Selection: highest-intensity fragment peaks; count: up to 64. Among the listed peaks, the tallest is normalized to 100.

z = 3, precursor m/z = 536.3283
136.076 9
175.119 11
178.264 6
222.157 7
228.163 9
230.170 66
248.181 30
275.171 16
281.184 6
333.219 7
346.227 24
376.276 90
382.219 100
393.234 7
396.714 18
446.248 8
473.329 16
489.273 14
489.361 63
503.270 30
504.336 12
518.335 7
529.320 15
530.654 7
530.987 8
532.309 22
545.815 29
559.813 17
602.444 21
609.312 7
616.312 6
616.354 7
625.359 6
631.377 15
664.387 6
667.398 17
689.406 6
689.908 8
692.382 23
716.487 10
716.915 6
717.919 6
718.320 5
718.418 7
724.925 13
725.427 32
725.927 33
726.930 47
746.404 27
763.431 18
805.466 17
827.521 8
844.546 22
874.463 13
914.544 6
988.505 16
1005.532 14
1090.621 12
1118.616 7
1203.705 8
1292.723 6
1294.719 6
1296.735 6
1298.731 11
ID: (tmt)-YRVDQNLLK(tmt)
P(correct): 0.99
Monoisotopic mass: 1605.9608 Da; Error: +1.4 ppm; Matched intensity: 56%; Bond coverage: 7 of 8; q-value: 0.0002; Observed mass: 1605.963 Da; Residues the ladder does not order: V3-D4
Ions assigned:
376.276,y1+
489.361,y2+
602.444,y3+
716.487,y4+
844.546,y5+
393.234,b1+
275.171,b2++
763.431,b4+
382.219,b4++
446.248,b5++
1005.532,b6+
503.270,b6++
1118.616,b7+
559.813,b7++
616.354,b8++
827.521,y5-NH3+
532.309,b2-NH3+
631.377,b3-NH3+
746.404,b4-NH3+
874.463,b5-NH3+
988.505,b6-NH3+
1090.621,a7+
530.654,prec-NH3+++
136.076,immonium Y
230.170,intact tag
530.987,prec-NH3+++ M+1

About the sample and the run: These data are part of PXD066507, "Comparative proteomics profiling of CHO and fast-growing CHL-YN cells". The sample was obtained from Cricetulus griseus. Sample details: tmt channels: CHO-K1-IgG cells, CHL-YN-IgG cells, lung tissue (triplicates); fraction: 12. The proteins underwent trypsin digestion. Instrument: Orbitrap Fusion Lumos (fragmentation by HCD).